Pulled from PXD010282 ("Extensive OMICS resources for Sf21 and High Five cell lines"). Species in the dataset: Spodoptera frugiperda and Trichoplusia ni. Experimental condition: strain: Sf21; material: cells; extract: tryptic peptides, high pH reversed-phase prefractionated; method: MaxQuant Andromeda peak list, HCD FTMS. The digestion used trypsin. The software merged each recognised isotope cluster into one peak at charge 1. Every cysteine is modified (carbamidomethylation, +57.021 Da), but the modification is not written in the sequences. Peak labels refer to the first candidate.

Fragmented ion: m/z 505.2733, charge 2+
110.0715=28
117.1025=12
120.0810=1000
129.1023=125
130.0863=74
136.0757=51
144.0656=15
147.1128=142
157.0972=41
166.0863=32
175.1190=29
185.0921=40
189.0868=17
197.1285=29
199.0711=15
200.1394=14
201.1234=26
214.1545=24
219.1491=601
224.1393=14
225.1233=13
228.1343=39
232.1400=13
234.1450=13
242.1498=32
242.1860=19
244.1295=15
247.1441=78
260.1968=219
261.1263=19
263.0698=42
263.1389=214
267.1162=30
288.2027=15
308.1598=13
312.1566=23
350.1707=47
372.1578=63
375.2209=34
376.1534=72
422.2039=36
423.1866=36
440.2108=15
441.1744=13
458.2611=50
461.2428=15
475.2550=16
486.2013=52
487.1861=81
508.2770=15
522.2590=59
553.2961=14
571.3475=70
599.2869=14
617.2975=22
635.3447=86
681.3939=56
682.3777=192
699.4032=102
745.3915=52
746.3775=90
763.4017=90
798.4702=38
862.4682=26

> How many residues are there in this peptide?
The peptide has 8 residues.

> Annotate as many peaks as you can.
147.1128 [y(1)+], 260.1968 [y(2)+], 375.2209 [y(3)+], 522.2590 [y(4)+], 635.3447 [y(5)+], 763.4017 [y(6)+], 862.4682 [y(7)+], 247.1441 [b(2)+], 129.1023 [y(1)-H2O+], 130.0863 [y(1)-NH3+], 242.1860 [y(2)-H2O+], 458.2611 [y(4)-CH4SO+], 571.3475 [y(5)-CH4SO+], 699.4032 [y(6)-CH4SO+], 745.3915 [y(6)-H2O+], 746.3775 [y(6)-NH3+], 798.4702 [y(7)-CH4SO+], 219.1491 [a(2)+], 200.1394 [int. VQ-CO], 214.1545 [int. QL-CO], 228.1343 [int. VQ], 242.1498 [int. QL], 261.1263 [int. LM(+15.99)], 263.0698 [int. M(+15.99)D], 376.1534 [int. LM(+15.99)D], 120.0810 [immonium F]

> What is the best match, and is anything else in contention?
FVQLM(+15.99)DIK
Confidence: 99%